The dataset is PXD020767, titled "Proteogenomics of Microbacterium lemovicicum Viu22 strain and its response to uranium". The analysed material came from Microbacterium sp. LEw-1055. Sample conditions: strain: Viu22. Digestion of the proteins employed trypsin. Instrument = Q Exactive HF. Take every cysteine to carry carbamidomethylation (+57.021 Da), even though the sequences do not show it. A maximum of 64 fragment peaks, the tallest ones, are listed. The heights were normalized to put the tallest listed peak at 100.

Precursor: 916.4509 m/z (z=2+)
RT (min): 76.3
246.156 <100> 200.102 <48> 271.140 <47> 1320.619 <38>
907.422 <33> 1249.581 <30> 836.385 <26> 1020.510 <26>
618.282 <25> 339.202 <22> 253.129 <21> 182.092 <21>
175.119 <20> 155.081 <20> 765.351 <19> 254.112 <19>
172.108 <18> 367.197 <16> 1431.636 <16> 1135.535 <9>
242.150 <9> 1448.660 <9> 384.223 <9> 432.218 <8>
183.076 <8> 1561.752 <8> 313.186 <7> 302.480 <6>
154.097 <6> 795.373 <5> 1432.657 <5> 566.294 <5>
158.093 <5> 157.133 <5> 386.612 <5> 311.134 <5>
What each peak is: 175.119 y1 +R, 246.156 y2 +A, 432.218 y4 +AD, 618.282 y6 +GE, 765.351 y7 +F, 836.385 y8 +A, 907.422 y9 +A, 1020.510 y10 +L, 1135.535 y11 +D, 1249.581 y12 +N, 1320.619 y13 +A, 1448.660 y14 +Q, 1561.752 y15 +L, 200.102 b2 +QA, 271.140 b3 +A, 384.223 b4 +L, 158.093 y1-NH3, 1431.636 y14-NH3, 182.092 b2-H2O, 183.076 b2-NH3, 253.129 b3-H2O, 254.112 b3-NH3, 367.197 b4-NH3, 566.294 b6-NH3, 172.108 a2, 242.150 LQ internal, 313.186 ALQ internal
Assignment: QAALQANDLAAFGEADAR (very strong, 99%)
Modified residues: none | Explained intensity: 88% | Cleavages seen: 14 of 17 | Neutral mass: 1830.887 Da | Order not shown by the fragments: Q1-A2, G13-E14, A15-D16